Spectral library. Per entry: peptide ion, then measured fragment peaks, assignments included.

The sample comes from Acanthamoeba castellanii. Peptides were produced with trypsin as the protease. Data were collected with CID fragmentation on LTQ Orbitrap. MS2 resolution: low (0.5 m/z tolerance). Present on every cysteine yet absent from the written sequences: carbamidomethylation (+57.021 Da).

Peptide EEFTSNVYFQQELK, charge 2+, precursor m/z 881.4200
389.38 7 y3
395.28 3
471.28 3
489.23 5 b4-H2O
499.25 5
517.42 6 y4
518.39 7
558.18 4
579.58 4
607.18 3
618.62 3
627.49 6 y5-H2O
628.44 8
645.41 14 y5
672.33 4
673.31 3
674.42 4
690.33 6 b6-H2O
691.45 4
743.76 5
744.46 4
762.66 4
771.29 8
772.16 6
789.40 40 b7-H2O
790.42 18
792.53 51 y6
793.60 11 y6 isotope
807.50 15 b7
835.53 3
844.46 3
846.35 5
848.66 3
850.49 6
854.52 6
855.31 10
863.41 15
864.21 12
872.98 9
952.54 6 b8-H2O
953.73 5
954.57 4
955.58 100 y7
956.60 38 y7 isotope
965.55 3
970.67 9 b8
971.50 7
1042.18 4
1054.60 17 y8
1055.65 7 y8 isotope
1100.70 5
1102.73 3
1107.11 3
1168.69 12 y9
1169.78 11
1227.78 6
1245.69 4 b10
1255.69 12 y10
1256.75 14
1305.73 4
1355.75 4 b11-H2O
1356.81 15 y11
1357.74 7 y11 isotope
1615.89 5
Assignment confidence: confident, 99%

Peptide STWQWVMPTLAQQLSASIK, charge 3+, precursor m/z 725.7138
419.99 9
487.08 11
505.31 26 y5
507.35 7
511.34 10
587.65 15
596.17 7
606.58 9
617.87 8
618.55 12 y6
629.20 75 y12^2+
634.82 10
640.70 7
644.51 7
651.42 11 b11^2+
657.09 8
657.97 11
660.80 11
665.73 7
668.43 8
669.53 23
679.80 9
680.63 10
681.53 8
686.50 8
689.70 8
690.55 11
693.62 8
694.70 100 y13^2+
695.68 22
704.83 8
708.39 8
713.99 21
716.84 12
746.54 17 y7
752.47 8
753.70 7
767.50 7
774.88 10
787.46 7
788.53 35 b6
801.58 11
818.18 10
827.63 9
836.81 11
837.81 9
857.28 7
870.66 8 b15-H2O^2+
871.87 7
874.58 11 y8
875.73 10
879.66 7 b15^2+
883.62 8
889.45 13
901.89 9
919.55 23 b7
945.70 13 y9
958.53 9 b17^2+
979.89 11
1005.96 14
1090.75 7
1303.58 9
1337.80 10
1338.93 12
Assignment confidence: confident, 99%

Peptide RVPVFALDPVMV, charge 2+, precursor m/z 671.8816
249.15 12 y2
256.28 6 b2
318.17 3
405.84 3
443.16 3
445.38 21 y4
446.26 3 y4 isotope
452.32 7 b4
490.32 4
498.47 12 b9^2+
499.29 2
509.05 3
515.90 3
533.94 5
538.90 2
547.97 34 b10^2+
556.18 3
557.05 15
560.30 31 y5
561.31 2 y5 isotope
564.10 7
575.47 3
590.58 3
595.35 2
596.22 2
599.40 10 b5
600.51 4 b5 isotope
606.42 4
613.50 100 b11^2+
614.39 9
625.32 2
642.40 11 a6
643.35 5
649.28 5
653.61 3
655.31 2 y6-H2O
662.73 14 parent-H2O^2+
663.49 5
700.48 8
701.45 6
702.36 4
744.49 4 y7
759.17 3
779.82 3
783.47 23 b7
784.59 8 b7 isotope
822.63 2
852.48 7
871.48 2
891.70 10
892.64 4
898.51 35 b8
899.54 13 b8 isotope
923.64 3
924.57 2
1024.57 3
1087.66 5 y10
1089.01 2
1094.64 39 b10
1095.60 20 b10 isotope
1112.68 3
1128.81 2
1137.85 4
1138.71 5
Assignment confidence: confident, 99%